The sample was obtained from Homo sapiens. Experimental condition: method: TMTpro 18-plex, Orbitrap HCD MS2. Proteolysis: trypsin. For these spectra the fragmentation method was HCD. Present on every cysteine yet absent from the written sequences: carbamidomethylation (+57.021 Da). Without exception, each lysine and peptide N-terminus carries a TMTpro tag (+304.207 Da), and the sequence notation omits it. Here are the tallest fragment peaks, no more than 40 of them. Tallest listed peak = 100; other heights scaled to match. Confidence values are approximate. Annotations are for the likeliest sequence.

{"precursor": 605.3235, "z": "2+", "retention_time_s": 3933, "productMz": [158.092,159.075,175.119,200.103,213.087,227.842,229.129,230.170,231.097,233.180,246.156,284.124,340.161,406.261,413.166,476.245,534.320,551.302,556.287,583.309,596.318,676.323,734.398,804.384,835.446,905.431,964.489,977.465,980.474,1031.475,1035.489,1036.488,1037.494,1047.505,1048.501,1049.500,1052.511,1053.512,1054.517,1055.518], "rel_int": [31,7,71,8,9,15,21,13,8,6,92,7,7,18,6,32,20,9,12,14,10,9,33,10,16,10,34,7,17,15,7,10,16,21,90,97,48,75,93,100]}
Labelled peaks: 175.12 [y1], 246.16 [y2], 476.25 [y4], 676.32 [y6], 804.38 [y7], 406.26 [b1], 534.32 [b2], 734.40 [b4], 835.45 [b5], 964.49 [b6], 158.09 [y1-NH3], 229.13 [y2-NH3], 596.32 [p-H2O^2+]
Best match: TQAETEAR (confidence 99%)
Modifications: only the fixed ones; Calculated monoisotopic mass: 1208.6322 Da; Mass error: +0.2 ppm; Intensity explained: 35%; Protein: Protein CIP2A (CIP2A, Q8TCG1); Location: 666-673; Precursor neutral mass: 1208.632 Da; Residues whose order the peaks leave open: A3-E4